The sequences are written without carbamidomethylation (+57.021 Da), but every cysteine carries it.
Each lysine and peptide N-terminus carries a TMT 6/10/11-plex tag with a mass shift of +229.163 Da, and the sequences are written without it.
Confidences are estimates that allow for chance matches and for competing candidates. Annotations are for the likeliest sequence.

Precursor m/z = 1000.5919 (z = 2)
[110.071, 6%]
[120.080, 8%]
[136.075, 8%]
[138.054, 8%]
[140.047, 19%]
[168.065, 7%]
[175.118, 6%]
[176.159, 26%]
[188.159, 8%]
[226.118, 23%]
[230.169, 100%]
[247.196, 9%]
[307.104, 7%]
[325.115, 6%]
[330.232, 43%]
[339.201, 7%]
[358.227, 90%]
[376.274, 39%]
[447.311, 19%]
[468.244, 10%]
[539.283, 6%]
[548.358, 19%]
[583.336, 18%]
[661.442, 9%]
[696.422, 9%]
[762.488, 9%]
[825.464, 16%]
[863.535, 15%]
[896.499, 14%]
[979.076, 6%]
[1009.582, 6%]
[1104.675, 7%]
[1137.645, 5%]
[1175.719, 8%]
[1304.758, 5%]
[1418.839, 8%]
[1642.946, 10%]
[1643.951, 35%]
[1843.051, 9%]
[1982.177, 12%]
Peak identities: 376.274 is y1, 447.311 is y2, 548.358 is y3, 661.442 is y4, 762.488 is y5, 863.535 is y6, 1104.675 is y8, 1175.719 is y9, 1304.758 is y10, 1642.946 is y13, 358.227 is b1, 583.336 is b3, 696.422 is b4, 825.464 is b5, 896.499 is b6, 1009.582 is b7, 1137.645 is b8, 330.232 is a1, 226.118 is int PQ, 339.201 is int PQL, 468.244 is int PQLE, 539.283 is int PQLEA, 230.169 is tag ion
Proposed peptide: QPQLEALQTTLTAK
Assignment confidence: near certain
Not ruled out: nothing close
Formula: C83[13C]8H156N20[15N]2O27 | Mass error: -1.3 ppm | Cleavages seen: 12 of 13 | Source protein: Calponin-homology (CH) domain-containing protein (NEMVEDRAFT_v1g211305, A7SF38) | Position in protein: 1267-1280 | Protein's organism: Nematostella vectensis

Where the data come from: The sample derives from Nematostella vectensis. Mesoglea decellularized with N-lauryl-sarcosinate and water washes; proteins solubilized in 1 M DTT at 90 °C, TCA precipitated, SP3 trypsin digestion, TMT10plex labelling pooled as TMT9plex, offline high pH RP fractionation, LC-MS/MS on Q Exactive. Sample details: material: decellularized mesoglea (extracellular matrix). Proteolysis was carried out with trypsin. The mass spectrometer used for acquisition was Q Exactive.